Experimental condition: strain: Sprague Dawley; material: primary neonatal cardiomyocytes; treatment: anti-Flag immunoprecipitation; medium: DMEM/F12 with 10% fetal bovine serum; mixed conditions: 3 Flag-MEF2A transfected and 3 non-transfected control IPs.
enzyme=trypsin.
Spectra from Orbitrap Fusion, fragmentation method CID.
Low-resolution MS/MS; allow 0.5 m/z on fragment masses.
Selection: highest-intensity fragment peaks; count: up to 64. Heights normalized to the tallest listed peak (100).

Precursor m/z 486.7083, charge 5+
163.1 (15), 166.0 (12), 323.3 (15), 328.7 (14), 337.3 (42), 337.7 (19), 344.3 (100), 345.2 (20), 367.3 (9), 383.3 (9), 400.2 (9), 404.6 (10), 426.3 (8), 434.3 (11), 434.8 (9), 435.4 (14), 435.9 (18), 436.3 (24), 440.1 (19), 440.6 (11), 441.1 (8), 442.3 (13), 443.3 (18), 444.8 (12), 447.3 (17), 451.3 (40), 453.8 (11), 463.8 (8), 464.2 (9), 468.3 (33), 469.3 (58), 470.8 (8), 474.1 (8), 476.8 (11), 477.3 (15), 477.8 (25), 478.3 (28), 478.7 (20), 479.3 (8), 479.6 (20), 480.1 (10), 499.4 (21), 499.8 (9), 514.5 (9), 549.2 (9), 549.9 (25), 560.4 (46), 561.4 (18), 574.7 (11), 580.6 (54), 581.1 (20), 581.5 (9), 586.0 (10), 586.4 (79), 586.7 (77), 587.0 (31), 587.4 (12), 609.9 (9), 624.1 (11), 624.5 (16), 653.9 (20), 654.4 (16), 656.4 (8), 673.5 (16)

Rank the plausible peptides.
[iTRAQ8plex]-AAILPTSIFLTNK[iTRAQ8plex]K[iTRAQ8plex] [very strong]

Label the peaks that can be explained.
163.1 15 unknown
166.0 12 unknown
323.3 15 unknown
328.7 14 unknown
337.3 42 unknown
337.7 19 unknown
344.3 100 unknown
345.2 20 unknown
367.3 9 unknown
383.3 9 unknown
400.2 9 unknown
404.6 10 unknown
426.3 8 unknown
434.3 11 unknown
434.8 9 unknown
435.4 14 unknown
435.9 18 unknown
436.3 24 unknown
440.1 19 unknown
440.6 11 unknown
441.1 8 unknown
442.3 13 unknown
443.3 18 unknown
444.8 12 unknown
447.3 17 b2
451.3 40 y1
453.8 11 unknown
463.8 8 unknown
464.2 9 unknown
468.3 33 unknown
469.3 58 unknown
470.8 8 unknown
474.1 8 unknown
476.8 11 unknown
477.3 15 unknown
477.8 25 unknown
478.3 28 unknown
478.7 20 unknown
479.3 8 unknown
479.6 20 unknown
480.1 10 b7 2+
499.4 21 unknown
499.8 9 unknown
514.5 9 unknown
549.2 9 unknown
549.9 25 unknown
560.4 46 b3
561.4 18 b3 iso1
574.7 11 unknown
580.6 54 unknown
581.1 20 unknown
581.5 9 unknown
586.0 10 unknown
586.4 79 y10 3+
586.7 77 unknown
587.0 31 unknown
587.4 12 unknown
609.9 9 b9 2+
624.1 11 unknown
624.5 16 unknown
653.9 20 unknown
654.4 16 unknown
656.4 8 unknown
673.5 16 b4

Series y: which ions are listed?
y1 and y10.

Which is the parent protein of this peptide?
Protein arginine N-methyltransferase 5 (Prmt5, A6KGU5), residues 228 to 241; the same sequence is also encoded elsewhere (other genes: 1).

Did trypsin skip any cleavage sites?
The number of missed sites is 1: after K13.

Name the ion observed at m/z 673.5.
Ion b4 is the peak at m/z 673.5: the first 4 residues (AAIL), charge 1+.